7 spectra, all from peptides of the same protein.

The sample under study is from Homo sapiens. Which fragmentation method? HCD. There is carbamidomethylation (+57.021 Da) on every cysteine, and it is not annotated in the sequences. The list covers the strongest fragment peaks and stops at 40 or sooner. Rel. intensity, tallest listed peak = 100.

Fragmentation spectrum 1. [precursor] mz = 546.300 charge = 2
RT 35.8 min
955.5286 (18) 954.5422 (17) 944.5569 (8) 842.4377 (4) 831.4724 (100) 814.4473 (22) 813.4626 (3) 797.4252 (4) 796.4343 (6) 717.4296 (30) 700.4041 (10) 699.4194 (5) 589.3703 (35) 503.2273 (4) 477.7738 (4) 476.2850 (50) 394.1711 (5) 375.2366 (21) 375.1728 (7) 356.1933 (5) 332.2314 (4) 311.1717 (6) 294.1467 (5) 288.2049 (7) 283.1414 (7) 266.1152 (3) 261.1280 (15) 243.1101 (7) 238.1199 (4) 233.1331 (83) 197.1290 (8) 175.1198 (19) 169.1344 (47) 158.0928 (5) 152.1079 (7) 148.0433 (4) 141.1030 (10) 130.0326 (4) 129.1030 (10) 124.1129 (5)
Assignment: M[Oxidation]INQLTSLR [99%]
Peak assignments:
955.5286 (18)[?] 954.5422 (17)[?] 944.5569 (8)[y8] 842.4377 (4)[?] 831.4724 (100)[y7] 814.4473 (22)[y7-17] 813.4626 (3)[y7-18] 797.4252 (4)[?] 796.4343 (6)[?] 717.4296 (30)[y6] 700.4041 (10)[y6-17] 699.4194 (5)[y6-18] 589.3703 (35)[y5] 503.2273 (4)[b4] 477.7738 (4)[?] 476.2850 (50)[y4] 394.1711 (5)[?] 375.2366 (21)[y3] 375.1728 (7)[b3] 356.1933 (5)[internal INQ] 332.2314 (4)[?] 311.1717 (6)[b3-64] 294.1467 (5)[?] 288.2049 (7)[y2] 283.1414 (7)[?] 266.1152 (3)[?] 261.1280 (15)[b2] 243.1101 (7)[internal NQ] 238.1199 (4)[?] 233.1331 (83)[a2] 197.1290 (8)[b2-64] 175.1198 (19)[y1] 169.1344 (47)[?] 158.0928 (5)[y1-17] 152.1079 (7)[?] 148.0433 (4)[?] 141.1030 (10)[?] 130.0326 (4)[?] 129.1030 (10)[?] 124.1129 (5)[?]

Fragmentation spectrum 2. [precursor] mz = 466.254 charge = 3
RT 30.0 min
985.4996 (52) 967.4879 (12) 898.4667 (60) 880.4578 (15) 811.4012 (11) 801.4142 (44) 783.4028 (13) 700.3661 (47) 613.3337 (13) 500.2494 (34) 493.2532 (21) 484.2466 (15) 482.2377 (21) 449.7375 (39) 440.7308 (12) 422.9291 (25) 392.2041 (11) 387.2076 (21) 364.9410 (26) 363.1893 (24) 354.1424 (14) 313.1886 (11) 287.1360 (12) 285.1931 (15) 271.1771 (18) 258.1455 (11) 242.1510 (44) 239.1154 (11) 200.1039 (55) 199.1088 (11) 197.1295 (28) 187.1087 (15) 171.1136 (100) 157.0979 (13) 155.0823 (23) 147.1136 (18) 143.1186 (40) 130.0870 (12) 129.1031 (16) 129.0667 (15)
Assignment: LGAAVSPTSIHTDK [99%]
Peak assignments:
985.4996 (52)[y9] 967.4879 (12)[y9-18] 898.4667 (60)[y8] 880.4578 (15)[y8-18] 811.4012 (11)[?] 801.4142 (44)[y7] 783.4028 (13)[y7-18] 700.3661 (47)[y6] 613.3337 (13)[y5] 500.2494 (34)[y4] 493.2532 (21)[y9^2] 484.2466 (15)[y9-18^2] 482.2377 (21)[y4-18] 449.7375 (39)[y8^2] 440.7308 (12)[y8-18^2] 422.9291 (25)[?] 392.2041 (11)[y7-18^2] 387.2076 (21)[?] 364.9410 (26)[?] 363.1893 (24)[y3] 354.1424 (14)[internal HTD] 313.1886 (11)[b4] 287.1360 (12)[?] 285.1931 (15)[a4] 271.1771 (18)[?] 258.1455 (11)[internal AVS] 242.1510 (44)[b3] 239.1154 (11)[internal HT] 200.1039 (55)[internal GAA] 199.1088 (11)[internal PT] 197.1295 (28)[?] 187.1087 (15)[internal VS] 171.1136 (100)[b2] 157.0979 (13)[?] 155.0823 (23)[?] 147.1136 (18)[y1] 143.1186 (40)[a2] 130.0870 (12)[y1-17] 129.1031 (16)[y1-18] 129.0667 (15)[internal GA]

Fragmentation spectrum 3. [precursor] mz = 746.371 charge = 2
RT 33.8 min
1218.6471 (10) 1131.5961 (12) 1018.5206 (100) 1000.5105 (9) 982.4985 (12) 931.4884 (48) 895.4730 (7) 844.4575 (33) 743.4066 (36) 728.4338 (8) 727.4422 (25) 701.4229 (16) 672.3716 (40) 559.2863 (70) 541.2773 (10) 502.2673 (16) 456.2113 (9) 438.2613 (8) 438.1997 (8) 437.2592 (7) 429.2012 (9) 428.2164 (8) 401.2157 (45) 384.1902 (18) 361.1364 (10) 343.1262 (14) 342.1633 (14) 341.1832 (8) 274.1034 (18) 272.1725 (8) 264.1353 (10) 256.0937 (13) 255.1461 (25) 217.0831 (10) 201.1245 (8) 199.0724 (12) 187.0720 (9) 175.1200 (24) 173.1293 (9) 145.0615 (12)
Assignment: SGESLSSTALGTPER [99%]
Peak assignments:
1218.6471 (10)[y12] 1131.5961 (12)[y11] 1018.5206 (100)[y10] 1000.5105 (9)[y10-18] 982.4985 (12)[?] 931.4884 (48)[y9] 895.4730 (7)[?] 844.4575 (33)[y8] 743.4066 (36)[y7] 728.4338 (8)[?] 727.4422 (25)[?] 701.4229 (16)[?] 672.3716 (40)[y6] 559.2863 (70)[y5] 541.2773 (10)[y5-18] 502.2673 (16)[y4] 456.2113 (9)[b5-18] 438.2613 (8)[?] 438.1997 (8)[?] 437.2592 (7)[?] 429.2012 (9)[?] 428.2164 (8)[?] 401.2157 (45)[y3] 384.1902 (18)[y3-17] 361.1364 (10)[b4] 343.1262 (14)[b4-18] 342.1633 (14)[?] 341.1832 (8)[?] 274.1034 (18)[b3] 272.1725 (8)[?] 264.1353 (10)[?] 256.0937 (13)[b3-18] 255.1461 (25)[?] 217.0831 (10)[internal ES] 201.1245 (8)[internal SL] 199.0724 (12)[internal ES-18] 187.0720 (9)[internal GE] 175.1200 (24)[y1] 173.1293 (9)[internal SL-28] 145.0615 (12)[b2]

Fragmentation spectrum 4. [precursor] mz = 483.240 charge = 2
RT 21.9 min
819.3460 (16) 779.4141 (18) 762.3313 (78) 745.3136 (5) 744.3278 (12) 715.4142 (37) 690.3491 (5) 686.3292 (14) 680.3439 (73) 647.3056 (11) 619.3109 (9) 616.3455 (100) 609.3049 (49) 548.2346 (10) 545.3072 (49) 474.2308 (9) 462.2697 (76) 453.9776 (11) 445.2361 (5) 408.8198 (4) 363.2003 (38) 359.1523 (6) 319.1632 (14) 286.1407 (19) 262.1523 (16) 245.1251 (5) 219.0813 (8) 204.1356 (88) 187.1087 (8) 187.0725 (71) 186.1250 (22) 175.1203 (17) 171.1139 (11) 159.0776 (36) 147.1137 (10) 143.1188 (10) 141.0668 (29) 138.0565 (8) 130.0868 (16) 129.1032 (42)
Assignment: GEVAM[Oxidation]VTSR [99%]
Peak assignments:
819.3460 (16)[?] 779.4141 (18)[y7] 762.3313 (78)[?] 745.3136 (5)[?] 744.3278 (12)[?] 715.4142 (37)[y7-64] 690.3491 (5)[?] 686.3292 (14)[?] 680.3439 (73)[y6] 647.3056 (11)[?] 619.3109 (9)[?] 616.3455 (100)[y6-64] 609.3049 (49)[y5] 548.2346 (10)[?] 545.3072 (49)[y5-64] 474.2308 (9)[?] 462.2697 (76)[y4] 453.9776 (11)[?] 445.2361 (5)[?] 408.8198 (4)[?] 363.2003 (38)[y3] 359.1523 (6)[?] 319.1632 (14)[?] 286.1407 (19)[b3] 262.1523 (16)[y2] 245.1251 (5)[y2-17] 219.0813 (8)[internal AM[Oxidation]] 204.1356 (88)[?] 187.1087 (8)[?] 187.0725 (71)[b2] 186.1250 (22)[?] 175.1203 (17)[y1] 171.1139 (11)[internal VA] 159.0776 (36)[a2] 147.1137 (10)[?] 143.1188 (10)[internal VA-28] 141.0668 (29)[?] 138.0565 (8)[?] 130.0868 (16)[?] 129.1032 (42)[?]

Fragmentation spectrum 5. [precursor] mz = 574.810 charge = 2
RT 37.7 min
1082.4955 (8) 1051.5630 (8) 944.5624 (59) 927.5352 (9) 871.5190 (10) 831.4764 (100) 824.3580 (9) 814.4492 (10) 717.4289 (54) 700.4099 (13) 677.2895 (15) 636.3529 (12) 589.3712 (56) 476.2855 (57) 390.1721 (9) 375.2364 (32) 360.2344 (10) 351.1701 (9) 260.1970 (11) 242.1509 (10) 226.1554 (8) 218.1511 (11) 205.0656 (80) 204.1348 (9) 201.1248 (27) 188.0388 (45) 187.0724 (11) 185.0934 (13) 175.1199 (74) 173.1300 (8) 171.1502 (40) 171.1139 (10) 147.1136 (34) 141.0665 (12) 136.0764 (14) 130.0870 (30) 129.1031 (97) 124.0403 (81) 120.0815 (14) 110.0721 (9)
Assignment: GM[Oxidation]INQLTSLR [99%]
Peak assignments:
1082.4955 (8)[?] 1051.5630 (8)[?] 944.5624 (59)[y8] 927.5352 (9)[y8-17] 871.5190 (10)[?] 831.4764 (100)[y7] 824.3580 (9)[?] 814.4492 (10)[y7-17] 717.4289 (54)[y6] 700.4099 (13)[y6-17] 677.2895 (15)[?] 636.3529 (12)[?] 589.3712 (56)[y5] 476.2855 (57)[y4] 390.1721 (9)[?] 375.2364 (32)[y3] 360.2344 (10)[?] 351.1701 (9)[?] 260.1970 (11)[?] 242.1509 (10)[internal QL] 226.1554 (8)[?] 218.1511 (11)[?] 205.0656 (80)[b2] 204.1348 (9)[?] 201.1248 (27)[internal SL] 188.0388 (45)[?] 187.0724 (11)[?] 185.0934 (13)[?] 175.1199 (74)[y1] 173.1300 (8)[internal SL-28] 171.1502 (40)[?] 171.1139 (10)[?] 147.1136 (34)[?] 141.0665 (12)[b2-64] 136.0764 (14)[?] 130.0870 (30)[?] 129.1031 (97)[?] 124.0403 (81)[?] 120.0815 (14)[?] 110.0721 (9)[?]

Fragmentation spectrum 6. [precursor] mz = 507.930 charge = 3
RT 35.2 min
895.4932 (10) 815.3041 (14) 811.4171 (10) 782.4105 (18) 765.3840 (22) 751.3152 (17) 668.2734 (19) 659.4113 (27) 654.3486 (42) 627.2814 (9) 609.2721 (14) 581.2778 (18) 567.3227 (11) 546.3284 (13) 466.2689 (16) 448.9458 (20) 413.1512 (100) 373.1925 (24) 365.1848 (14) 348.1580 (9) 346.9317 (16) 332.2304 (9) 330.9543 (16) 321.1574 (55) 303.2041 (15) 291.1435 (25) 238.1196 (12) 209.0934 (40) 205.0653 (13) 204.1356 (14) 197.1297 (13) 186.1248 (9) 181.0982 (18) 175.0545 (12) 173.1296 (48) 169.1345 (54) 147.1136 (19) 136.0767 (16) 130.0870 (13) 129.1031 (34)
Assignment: EPGM[Oxidation]PVIQSTYGVK [98%]
Peak assignments:
895.4932 (10)[y8] 815.3041 (14)[?] 811.4171 (10)[?] 782.4105 (18)[y7] 765.3840 (22)[y7-17] 751.3152 (17)[?] 668.2734 (19)[?] 659.4113 (27)[?] 654.3486 (42)[y6] 627.2814 (9)[b6] 609.2721 (14)[b6-18] 581.2778 (18)[?] 567.3227 (11)[y5] 546.3284 (13)[?] 466.2689 (16)[y4] 448.9458 (20)[?] 413.1512 (100)[b4-18] 373.1925 (24)[?] 365.1848 (14)[?] 348.1580 (9)[?] 346.9317 (16)[?] 332.2304 (9)[?] 330.9543 (16)[?] 321.1574 (55)[?] 303.2041 (15)[y3] 291.1435 (25)[?] 238.1196 (12)[?] 209.0934 (40)[b2-18] 205.0653 (13)[?] 204.1356 (14)[?] 197.1297 (13)[?] 186.1248 (9)[?] 181.0982 (18)[?] 175.0545 (12)[?] 173.1296 (48)[?] 169.1345 (54)[?] 147.1136 (19)[y1] 136.0767 (16)[immonium Y] 130.0870 (13)[y1-17] 129.1031 (34)[y1-18]

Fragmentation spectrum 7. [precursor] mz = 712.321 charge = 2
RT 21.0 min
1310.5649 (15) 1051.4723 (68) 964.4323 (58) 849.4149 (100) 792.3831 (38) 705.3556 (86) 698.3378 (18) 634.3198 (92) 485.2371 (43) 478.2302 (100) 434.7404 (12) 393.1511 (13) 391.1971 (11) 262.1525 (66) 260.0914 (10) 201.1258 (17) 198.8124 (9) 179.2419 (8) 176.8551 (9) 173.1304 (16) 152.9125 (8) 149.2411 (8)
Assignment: LSGDSDGSAGVSESR [99%]
Peak assignments:
1310.5649 (15)[y14] 1051.4723 (68)[y11] 964.4323 (58)[y10] 849.4149 (100)[y9] 792.3831 (38)[y8] 705.3556 (86)[y7] 698.3378 (18)[?] 634.3198 (92)[y6] 485.2371 (43)[?] 478.2302 (100)[y4] 434.7404 (12)[?] 393.1511 (13)[?] 391.1971 (11)[y3] 262.1525 (66)[y2] 260.0914 (10)[internal SGD] 201.1258 (17)[b2] 198.8124 (9)[?] 179.2419 (8)[?] 176.8551 (9)[?] 173.1304 (16)[a2] 152.9125 (8)[?] 149.2411 (8)[?]

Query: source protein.
Transcription factor SOX-5 (SOX5, P35711).

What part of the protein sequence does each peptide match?
GEVAMVTSR (28-36), SGESLSSTALGTPER (120-134), GMINQLTSLR (204-213), MINQLTSLR (205-213), LGAAVSPTSIHTDK (365-378), LSGDSDGSAGVSESR (527-541), EPGMPVIQSTYGVK (703-716).

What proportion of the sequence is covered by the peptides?
Of the 763 residues in the protein, the peptides cover 77, or 10%.